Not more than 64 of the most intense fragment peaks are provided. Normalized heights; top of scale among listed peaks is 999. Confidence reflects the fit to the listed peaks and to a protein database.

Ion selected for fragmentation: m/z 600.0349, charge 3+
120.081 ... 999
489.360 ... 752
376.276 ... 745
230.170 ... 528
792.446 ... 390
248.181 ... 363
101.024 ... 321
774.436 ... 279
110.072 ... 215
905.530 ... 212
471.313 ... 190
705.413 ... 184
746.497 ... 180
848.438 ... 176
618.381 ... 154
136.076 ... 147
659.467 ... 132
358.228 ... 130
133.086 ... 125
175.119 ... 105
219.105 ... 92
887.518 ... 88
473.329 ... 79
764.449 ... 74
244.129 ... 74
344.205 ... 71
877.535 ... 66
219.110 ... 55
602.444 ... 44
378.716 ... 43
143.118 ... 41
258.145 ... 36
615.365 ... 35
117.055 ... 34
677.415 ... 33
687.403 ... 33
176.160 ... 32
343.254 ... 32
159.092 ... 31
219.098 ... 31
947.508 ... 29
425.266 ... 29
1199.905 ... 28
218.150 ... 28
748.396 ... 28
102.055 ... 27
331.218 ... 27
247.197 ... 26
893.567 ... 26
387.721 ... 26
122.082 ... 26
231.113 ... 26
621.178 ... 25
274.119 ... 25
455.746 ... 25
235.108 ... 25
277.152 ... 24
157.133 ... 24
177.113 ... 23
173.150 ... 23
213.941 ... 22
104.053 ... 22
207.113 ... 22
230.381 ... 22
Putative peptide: [+229.1629]-QLFSSLFSGILK[+229.1629] [high, 99%]
Mods: a TMT 6/10/11-plex tag on the N-terminus and a TMT 6/10/11-plex tag on K12; Monoisotopic mass: 1797.0806 Da; Precursor mass error: +1.3 ppm; Share of listed intensity explained: 67%; Bonds covered: 11 of 11; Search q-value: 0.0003; Precursor neutral mass: 1797.083 Da; Residues the ladder does not order: none
Identified fragments:
120.081 ... 999 = imm. F
489.360 ... 752 = y2
376.276 ... 745 = y1
230.170 ... 528 = cleaved tag
792.446 ... 390 = b5
248.181 ... 363 = ?
101.024 ... 321 = ?
774.436 ... 279 = b5-H2O
110.072 ... 215 = ?
905.530 ... 212 = b6
471.313 ... 190 = b2
705.413 ... 184 = b4
746.497 ... 180 = y5
848.438 ... 176 = ?
618.381 ... 154 = b3
136.076 ... 147 = ?
659.467 ... 132 = y4
358.228 ... 130 = b1
133.086 ... 125 = ?
175.119 ... 105 = ?
219.105 ... 92 = ?
887.518 ... 88 = b6-H2O
473.329 ... 79 = ?
764.449 ... 74 = a5
244.129 ... 74 = ?
344.205 ... 71 = ?
877.535 ... 66 = a6
219.110 ... 55 = ?
602.444 ... 44 = y3
378.716 ... 43 = ?
143.118 ... 41 = ?
258.145 ... 36 = internal-SGI
615.365 ... 35 = ?
117.055 ... 34 = ?
677.415 ... 33 = a4
687.403 ... 33 = b4-H2O
176.160 ... 32 = ?
343.254 ... 32 = ?
159.092 ... 31 = ?
219.098 ... 31 = ?
947.508 ... 29 = ?
425.266 ... 29 = ?
1199.905 ... 28 = ?
218.150 ... 28 = ?
748.396 ... 28 = ?
102.055 ... 27 = ?
331.218 ... 27 = ?
247.197 ... 26 = ?
893.567 ... 26 = y6
387.721 ... 26 = ?
122.082 ... 26 = ?
231.113 ... 26 = ?
621.178 ... 25 = ?
274.119 ... 25 = ?
455.746 ... 25 = ?
235.108 ... 25 = internal-FS
277.152 ... 24 = ?
157.133 ... 24 = ?
177.113 ... 23 = ?
173.150 ... 23 = ?
213.941 ... 22 = ?
104.053 ... 22 = ?
207.113 ... 22 = internal-FS-CO
230.381 ... 22 = ?

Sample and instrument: This one is from Homo sapiens. Proteins were cut into peptides with trypsin. Spectra were acquired by HCD fragmentation.